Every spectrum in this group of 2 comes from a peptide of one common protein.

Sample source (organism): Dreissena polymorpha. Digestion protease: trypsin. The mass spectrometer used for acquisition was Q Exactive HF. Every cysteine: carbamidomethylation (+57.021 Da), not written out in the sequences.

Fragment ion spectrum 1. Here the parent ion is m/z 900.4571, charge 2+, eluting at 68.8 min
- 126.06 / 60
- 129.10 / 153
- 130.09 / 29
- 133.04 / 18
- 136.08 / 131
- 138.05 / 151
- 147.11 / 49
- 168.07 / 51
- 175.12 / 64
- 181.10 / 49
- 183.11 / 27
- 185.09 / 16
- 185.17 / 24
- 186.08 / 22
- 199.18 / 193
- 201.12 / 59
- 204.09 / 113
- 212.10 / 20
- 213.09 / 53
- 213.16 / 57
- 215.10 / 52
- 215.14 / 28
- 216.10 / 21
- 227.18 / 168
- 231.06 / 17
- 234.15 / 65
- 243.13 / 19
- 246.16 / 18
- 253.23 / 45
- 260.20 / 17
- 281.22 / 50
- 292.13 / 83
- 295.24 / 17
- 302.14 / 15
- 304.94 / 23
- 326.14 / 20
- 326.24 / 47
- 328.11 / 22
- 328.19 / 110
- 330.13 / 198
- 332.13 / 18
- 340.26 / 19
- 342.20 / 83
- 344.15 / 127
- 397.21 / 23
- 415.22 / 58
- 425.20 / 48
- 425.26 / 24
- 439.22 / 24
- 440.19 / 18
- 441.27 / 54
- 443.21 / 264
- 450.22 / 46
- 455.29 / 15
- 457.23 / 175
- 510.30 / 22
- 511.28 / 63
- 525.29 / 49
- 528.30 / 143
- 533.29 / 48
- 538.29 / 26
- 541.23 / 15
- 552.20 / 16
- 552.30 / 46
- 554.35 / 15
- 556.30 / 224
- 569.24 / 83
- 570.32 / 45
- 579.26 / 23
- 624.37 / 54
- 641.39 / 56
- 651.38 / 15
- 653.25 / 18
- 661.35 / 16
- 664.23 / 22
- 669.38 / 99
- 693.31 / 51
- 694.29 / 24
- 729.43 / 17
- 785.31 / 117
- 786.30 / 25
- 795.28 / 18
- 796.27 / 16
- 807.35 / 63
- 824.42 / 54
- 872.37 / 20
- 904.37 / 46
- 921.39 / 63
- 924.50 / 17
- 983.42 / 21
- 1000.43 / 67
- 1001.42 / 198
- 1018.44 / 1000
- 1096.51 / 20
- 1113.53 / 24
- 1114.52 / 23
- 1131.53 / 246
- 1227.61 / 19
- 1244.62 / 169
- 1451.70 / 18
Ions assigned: 129.10: y1-H2O, 130.09: y1-NH3, 147.11: y1, 185.17: internal VL-CO, 199.18: a2, 212.10: internal PN, 213.16: internal VL, 215.10: internal DV, 227.18: b2, 231.06: internal DD, 234.15: y2, 326.14: internal PNN, 326.24: internal VLL, 328.19: internal DVL, 330.13: internal DDV, 342.20: b3, 344.15: internal LDD, 439.22: b4-H2O, 440.19: internal PNNN, 441.27: internal DVLL, 443.21: internal LDDV, 450.22: y4, 457.23: b4, 528.30: a5, 538.29: b5-H2O, 556.30: b5, 569.24: internal PNNNE, 579.26: y5, 641.39: a6, 651.38: b6-H2O, 669.38: b6, 693.31: y6, 807.35: y7, 904.37: y8-NH3, 921.39: y8, 1000.43: y9-H2O, 1001.42: y9-NH3, 1018.44: y9, 1131.53: y10, 1244.62: y11
Plausible peptides:
1. LLDDVLLPNNNETDSK | 99%

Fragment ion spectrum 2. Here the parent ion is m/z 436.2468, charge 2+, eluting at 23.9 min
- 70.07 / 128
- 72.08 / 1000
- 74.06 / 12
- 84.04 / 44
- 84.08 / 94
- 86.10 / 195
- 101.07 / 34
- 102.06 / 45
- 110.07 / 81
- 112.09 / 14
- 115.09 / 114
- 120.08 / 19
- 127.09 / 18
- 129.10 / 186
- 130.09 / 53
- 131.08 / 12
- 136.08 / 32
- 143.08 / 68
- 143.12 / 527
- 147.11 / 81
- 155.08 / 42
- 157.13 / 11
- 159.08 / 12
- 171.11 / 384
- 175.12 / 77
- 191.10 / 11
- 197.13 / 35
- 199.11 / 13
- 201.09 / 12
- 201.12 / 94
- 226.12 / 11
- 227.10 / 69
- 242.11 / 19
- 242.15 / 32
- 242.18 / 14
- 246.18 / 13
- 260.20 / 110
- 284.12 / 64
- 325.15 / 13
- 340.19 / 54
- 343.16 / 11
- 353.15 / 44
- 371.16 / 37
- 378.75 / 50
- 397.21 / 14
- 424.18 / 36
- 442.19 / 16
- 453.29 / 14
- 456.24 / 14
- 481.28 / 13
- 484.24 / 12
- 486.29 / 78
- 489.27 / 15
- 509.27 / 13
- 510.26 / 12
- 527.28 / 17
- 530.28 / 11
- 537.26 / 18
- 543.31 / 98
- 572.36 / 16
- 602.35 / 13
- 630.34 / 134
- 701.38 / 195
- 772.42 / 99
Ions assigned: 70.07: immonium P, 72.08: immonium V, 84.04: immonium E-H2O, 84.08: immonium K-NH3, 86.10: immonium L/I, 102.06: immonium E, 115.09: internal AA-CO, 127.09: internal GP-CO, 129.10: y1-H2O, 130.09: y1-NH3, 131.08: internal AS-CO, 143.08: internal AA, 143.12: a2, 147.11: y1, 155.08: internal GP, 159.08: internal AS, 171.11: b2, 199.11: internal PE-CO, 227.10: internal PE, 242.11: internal SGP, 242.15: b3, 242.18: y2-H2O, 260.20: y2, 284.12: internal GPE, 340.19: internal PEL, 371.16: internal SGPE, 486.29: y4, 543.31: y5, 630.34: y6, 701.38: y7, 772.42: y8
Plausible peptides:
1. VAASGPELK | 99%

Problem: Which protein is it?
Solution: 14-3-3 domain-containing protein (DPMN_062437, A0A9D4C8W1).

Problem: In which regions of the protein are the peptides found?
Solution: VAASGPELK (31-39), LLDDVLLPNNNETDSK (101-116).

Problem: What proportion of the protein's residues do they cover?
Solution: 25 out of 237 residues (11%).